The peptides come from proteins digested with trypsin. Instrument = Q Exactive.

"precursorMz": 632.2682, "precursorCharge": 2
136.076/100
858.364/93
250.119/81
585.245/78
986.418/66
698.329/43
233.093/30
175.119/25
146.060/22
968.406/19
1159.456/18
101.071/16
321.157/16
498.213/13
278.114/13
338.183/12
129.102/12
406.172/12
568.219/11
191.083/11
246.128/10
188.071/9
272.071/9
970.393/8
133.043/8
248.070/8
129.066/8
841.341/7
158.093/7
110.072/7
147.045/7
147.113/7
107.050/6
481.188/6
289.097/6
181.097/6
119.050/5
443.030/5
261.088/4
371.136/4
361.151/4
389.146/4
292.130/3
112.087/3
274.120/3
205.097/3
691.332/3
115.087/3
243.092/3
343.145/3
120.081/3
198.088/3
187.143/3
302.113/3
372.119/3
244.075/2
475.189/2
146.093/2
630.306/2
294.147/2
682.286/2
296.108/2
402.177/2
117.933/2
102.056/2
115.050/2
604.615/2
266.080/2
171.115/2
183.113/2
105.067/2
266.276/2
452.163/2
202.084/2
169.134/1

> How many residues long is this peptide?
Its length is 9 residues.

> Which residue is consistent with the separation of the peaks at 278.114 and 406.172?
For a gap of 128.058, the match is glutamine (Q), with residue mass 128.059.

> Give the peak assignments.
Imm-Y = 136.076 | y6 = 858.364 | a2 = 250.119 | y4 = 585.245 | y7 = 986.418 | y5 = 698.329 | y1 = 175.119 | y7-H2O = 968.406 | Imm-Q = 101.071 | y2-NH3 = 321.157 | y3 = 498.213 | b2 = 278.114 | y2 = 338.183 | b3 = 406.172 | y4-NH3 = 568.219 | int C[Carbamidomethyl]I-CO = 246.128 | Imm-C(cam) = 133.043 | int SC[Carbamidomethyl] = 248.070 | y6-NH3 = 841.341 | y1-NH3 = 158.093 | y3-NH3 = 481.188 | int QC[Carbamidomethyl] = 289.097 | b2-NH3 = 261.088 | int C[Carbamidomethyl]IS = 361.151 | b3-NH3 = 389.146 | int YQ = 292.130 | Imm-R-NH3 = 112.087 | int C[Carbamidomethyl]I = 274.120 | int C[Carbamidomethyl]IS-H2O = 343.145 | int YQC[Carbamidomethyl] = 452.163

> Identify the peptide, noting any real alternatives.
NYQC[Carbamidomethyl]ISC[Carbamidomethyl]YR
P(correct): 99%